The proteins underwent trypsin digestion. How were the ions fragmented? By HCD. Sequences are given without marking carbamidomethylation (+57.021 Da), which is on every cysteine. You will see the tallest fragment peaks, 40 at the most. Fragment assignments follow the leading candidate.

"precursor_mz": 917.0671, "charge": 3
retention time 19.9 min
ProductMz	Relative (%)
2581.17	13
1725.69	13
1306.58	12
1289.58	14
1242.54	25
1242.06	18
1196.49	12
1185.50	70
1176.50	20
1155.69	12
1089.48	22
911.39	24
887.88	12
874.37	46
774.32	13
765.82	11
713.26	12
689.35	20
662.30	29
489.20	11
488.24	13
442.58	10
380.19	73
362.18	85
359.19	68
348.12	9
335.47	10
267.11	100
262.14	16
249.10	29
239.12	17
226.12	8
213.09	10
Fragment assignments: {"y2": 262.14, "y3": 359.19, "y4": 488.24, "y6": 662.30, "y8": 874.37, "y10": 1089.48, "y12": 1289.58, "y22^2": 1185.50, "y23^2": 1242.06, "y24^2": 1306.58, "b2": 267.11, "b3": 380.19, "b14^2": 774.32, "b16^2": 887.88, "y22-18^2": 1176.50, "b2-18": 249.10, "b3-18": 362.18, "a2": 239.12, "precursor-17^3": 911.39, "internal PD": 213.09, "internal PQ": 226.12}
Possible sequences:
1. HEIPQEENDSGHSSINTPDSSEPDK - secure
Molecular formula: C111H169N33O49 | Calculated monoisotopic mass: 2748.1747 Da | Precursor error: +1.7 ppm | Cleavages seen: 12 of 24